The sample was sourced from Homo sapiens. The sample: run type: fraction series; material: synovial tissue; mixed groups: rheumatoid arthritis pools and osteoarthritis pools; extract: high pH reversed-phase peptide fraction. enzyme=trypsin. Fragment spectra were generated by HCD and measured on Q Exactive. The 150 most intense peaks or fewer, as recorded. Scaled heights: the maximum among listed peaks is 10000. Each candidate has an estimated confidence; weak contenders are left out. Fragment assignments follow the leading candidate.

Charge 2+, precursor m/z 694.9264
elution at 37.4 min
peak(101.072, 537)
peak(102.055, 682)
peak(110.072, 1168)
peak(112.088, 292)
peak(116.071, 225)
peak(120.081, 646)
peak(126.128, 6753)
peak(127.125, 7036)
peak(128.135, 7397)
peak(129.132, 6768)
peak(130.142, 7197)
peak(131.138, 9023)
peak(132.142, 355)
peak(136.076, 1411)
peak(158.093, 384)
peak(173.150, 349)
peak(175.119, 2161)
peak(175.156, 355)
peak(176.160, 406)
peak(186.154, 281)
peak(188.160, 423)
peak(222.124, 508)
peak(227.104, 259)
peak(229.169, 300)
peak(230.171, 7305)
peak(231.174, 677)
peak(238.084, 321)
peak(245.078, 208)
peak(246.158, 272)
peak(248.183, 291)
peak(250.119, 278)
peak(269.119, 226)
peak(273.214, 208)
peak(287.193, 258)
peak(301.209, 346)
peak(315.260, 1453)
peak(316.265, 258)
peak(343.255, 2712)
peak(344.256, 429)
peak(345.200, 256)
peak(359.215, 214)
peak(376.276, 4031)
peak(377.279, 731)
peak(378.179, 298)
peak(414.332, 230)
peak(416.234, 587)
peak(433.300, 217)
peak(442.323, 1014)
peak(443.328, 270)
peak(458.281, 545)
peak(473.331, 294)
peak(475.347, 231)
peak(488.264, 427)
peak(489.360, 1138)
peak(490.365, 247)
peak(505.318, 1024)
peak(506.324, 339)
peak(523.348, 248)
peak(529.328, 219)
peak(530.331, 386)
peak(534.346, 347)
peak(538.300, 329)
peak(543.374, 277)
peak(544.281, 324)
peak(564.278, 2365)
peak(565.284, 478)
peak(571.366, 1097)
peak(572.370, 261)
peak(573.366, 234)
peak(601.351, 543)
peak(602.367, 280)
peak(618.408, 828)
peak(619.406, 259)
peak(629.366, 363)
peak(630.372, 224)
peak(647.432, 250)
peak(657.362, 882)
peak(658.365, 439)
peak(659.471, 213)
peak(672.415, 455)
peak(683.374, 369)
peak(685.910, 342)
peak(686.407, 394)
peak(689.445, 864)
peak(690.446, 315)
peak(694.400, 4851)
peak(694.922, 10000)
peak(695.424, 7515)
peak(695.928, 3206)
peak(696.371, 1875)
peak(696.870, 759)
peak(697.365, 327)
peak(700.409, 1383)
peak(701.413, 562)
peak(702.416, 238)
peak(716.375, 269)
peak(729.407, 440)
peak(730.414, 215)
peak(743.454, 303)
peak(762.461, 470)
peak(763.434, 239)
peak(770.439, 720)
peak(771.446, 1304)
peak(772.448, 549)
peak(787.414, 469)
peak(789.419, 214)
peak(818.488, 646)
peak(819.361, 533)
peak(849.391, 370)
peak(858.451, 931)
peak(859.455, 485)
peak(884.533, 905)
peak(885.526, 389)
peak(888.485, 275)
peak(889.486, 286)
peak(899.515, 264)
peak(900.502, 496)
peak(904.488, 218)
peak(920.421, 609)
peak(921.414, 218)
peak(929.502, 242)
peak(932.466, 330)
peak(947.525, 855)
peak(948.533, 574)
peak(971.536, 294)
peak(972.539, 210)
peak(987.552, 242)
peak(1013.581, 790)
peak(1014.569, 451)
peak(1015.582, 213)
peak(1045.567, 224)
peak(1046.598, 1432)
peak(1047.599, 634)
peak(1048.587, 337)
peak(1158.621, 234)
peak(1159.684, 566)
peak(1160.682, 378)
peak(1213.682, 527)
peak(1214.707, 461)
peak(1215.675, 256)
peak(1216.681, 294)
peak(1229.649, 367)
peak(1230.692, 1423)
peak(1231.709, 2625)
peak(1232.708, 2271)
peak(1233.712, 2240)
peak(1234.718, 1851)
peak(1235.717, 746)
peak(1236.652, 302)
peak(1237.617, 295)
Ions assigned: parent²⁺ at 694.922 | reporter ion at 131.138 | parent²⁺ iso1 at 695.424 | reporter ion at 128.135 | whole tag at 230.171 | reporter ion at 130.142 | reporter ion at 127.125 | reporter ion at 129.132 | reporter ion at 126.128 | y1 at 376.276 | parent²⁺ iso2 at 695.928 | b1 at 343.255 | a1 at 315.260 | y7 at 1046.598 | b4 at 700.409 | b5 at 771.446 | b3 at 571.366 | y2 at 505.318 | b2 at 442.323 | b6 at 884.533 | y4 at 689.445 | y6 at 947.525 | y3 at 618.408 | b7 at 1013.581 | y1 iso1 at 377.279 | imm(E) at 102.055 | whole tag iso1 at 231.174 | y5 at 818.488 | y7 iso1 at 1047.599 | y6 iso1 at 948.533 | b4 iso1 at 701.413 | b5 iso1 at 772.448 | y4-NH3 at 672.415 | b1 iso1 at 344.256 | parent-NH3²⁺ at 686.407 | reporter ion iso1 at 132.142 | y2 iso1 at 506.324 | y4 iso1 at 690.446 | a5 at 743.454 | a3 at 543.374 | b2 iso1 at 443.328 | b3 iso1 at 572.370 | y3 iso1 at 619.406 | a1 iso1 at 316.265 | b4 iso2 at 702.416 | a2 at 414.332
Putative peptide: (tmt)-LVEEALEK(tmt)
Probability: 99%
Modifications: a TMT 6/10/11-plex tag on the N-terminus and a TMT 6/10/11-plex tag on K8 | Matched intensity: 63% | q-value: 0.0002 | Organism: Homo sapiens | Residues whose order the peaks leave open: none